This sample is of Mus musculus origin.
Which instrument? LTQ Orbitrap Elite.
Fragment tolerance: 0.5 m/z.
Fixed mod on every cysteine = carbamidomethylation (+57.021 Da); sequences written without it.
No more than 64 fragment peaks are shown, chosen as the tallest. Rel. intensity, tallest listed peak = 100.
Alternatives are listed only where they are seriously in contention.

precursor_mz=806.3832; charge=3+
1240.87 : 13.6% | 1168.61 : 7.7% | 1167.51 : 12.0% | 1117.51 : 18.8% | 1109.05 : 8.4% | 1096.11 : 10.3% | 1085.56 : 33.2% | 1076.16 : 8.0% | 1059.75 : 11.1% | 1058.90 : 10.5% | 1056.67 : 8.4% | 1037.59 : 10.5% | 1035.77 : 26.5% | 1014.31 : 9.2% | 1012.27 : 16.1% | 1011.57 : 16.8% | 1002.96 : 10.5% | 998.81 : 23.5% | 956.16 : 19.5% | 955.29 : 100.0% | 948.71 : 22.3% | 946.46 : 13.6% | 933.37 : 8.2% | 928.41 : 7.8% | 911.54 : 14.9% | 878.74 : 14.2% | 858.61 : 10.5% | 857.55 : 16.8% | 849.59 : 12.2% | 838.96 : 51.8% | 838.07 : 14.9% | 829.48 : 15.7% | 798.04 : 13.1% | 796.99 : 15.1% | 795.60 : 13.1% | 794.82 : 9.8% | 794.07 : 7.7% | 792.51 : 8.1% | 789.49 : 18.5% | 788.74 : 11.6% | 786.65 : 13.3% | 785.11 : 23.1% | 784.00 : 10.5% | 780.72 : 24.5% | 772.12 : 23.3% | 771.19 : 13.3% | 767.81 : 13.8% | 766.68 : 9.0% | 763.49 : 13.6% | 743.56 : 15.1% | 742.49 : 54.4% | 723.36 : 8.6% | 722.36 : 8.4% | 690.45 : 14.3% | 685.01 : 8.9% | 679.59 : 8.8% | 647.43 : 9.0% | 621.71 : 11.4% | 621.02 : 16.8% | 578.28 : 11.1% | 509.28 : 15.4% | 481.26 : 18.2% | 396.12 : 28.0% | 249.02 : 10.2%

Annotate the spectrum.
249.02	b2
396.12	b3
509.28	b4
578.28	b5-H2O
679.59	y12 2+
742.49	y6
743.56	y6 isotope
780.72	y14 2+ or b14 2+
838.07	y15 2+
857.55	y7
858.61	y7 isotope
911.54	y16 2+
928.41	b8-NH3
955.29	y17 2+
1011.57	y18 2+
1076.16	y19-H2O 2+

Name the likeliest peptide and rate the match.
[-17.0265]-QHFISFDSDRSGTVDPQELQK - 99%

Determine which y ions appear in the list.
y6, y7, y12, y15, y16, y17 and y18.

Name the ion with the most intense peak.
What appears at m/z 955.29 is y17 2+, namely the last 17 residues (SFDSDRSGTVDPQELQK), charge 2+.

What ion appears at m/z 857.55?
Ion: y7. m/z: 857.55. Corresponds to the last 7 residues (DPQELQK), charge 1+.